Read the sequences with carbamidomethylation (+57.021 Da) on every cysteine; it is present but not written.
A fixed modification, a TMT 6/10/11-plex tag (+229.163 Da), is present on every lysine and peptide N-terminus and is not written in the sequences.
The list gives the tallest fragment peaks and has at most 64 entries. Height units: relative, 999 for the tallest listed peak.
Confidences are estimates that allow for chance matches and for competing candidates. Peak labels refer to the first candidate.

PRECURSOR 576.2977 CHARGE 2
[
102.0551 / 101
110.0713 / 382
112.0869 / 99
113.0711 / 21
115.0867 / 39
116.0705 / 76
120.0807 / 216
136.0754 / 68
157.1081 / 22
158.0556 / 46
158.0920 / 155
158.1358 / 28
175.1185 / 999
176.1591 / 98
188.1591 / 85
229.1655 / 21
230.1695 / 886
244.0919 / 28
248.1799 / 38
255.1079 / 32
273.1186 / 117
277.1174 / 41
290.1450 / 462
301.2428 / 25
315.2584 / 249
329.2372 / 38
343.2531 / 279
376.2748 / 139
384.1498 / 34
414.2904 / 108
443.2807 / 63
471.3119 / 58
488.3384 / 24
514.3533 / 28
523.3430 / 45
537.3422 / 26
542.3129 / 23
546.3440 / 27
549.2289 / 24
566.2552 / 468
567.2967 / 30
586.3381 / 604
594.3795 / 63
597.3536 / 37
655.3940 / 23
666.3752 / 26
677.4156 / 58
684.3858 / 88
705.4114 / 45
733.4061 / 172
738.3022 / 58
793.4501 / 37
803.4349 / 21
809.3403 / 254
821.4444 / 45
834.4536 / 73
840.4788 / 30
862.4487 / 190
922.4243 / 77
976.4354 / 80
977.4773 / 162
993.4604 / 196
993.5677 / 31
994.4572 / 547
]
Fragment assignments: 102.0551: Imm-E; 112.0869: Imm-R-17; 120.0807: Imm-F; 157.1081: y1-18; 158.0920: y1-17; 175.1185: y1; 230.1695: whole tag; 244.0919: internal-AGD; 273.1186: y2-17; 277.1174: internal-FE; 290.1450: y2; 315.2584: a1; 343.2531: b1; 414.2904: b2; 471.3119: b3; 549.2289: y4-17; 566.2552: y4; 567.2967: parent-18^2; 586.3381: b4; 705.4114: a5; 733.4061: b5; 738.3022: y6; 809.3403: y7; 834.4536: a6; 862.4487: b6; 977.4773: b7
Match: IAGDFEDR [high, 99%]
Monoisotopic mass: 1150.5821 Da | Mass error: -1.1 ppm | Explained intensity: 68% | Backbone bonds with an ion: 7 of 7 | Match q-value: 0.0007 | Species: Nematostella vectensis | Stretches of unproven order: none

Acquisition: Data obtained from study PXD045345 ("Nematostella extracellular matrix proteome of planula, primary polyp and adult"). Organism(s): Nematostella vectensis. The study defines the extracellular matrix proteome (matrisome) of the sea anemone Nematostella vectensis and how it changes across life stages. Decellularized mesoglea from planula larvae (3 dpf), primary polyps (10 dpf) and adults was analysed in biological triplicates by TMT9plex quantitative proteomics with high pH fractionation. Conditions of this sample: material: decellularized mesoglea (extracellular matrix). The enzyme used for digestion was trypsin. Acquisition was done on Q Exactive.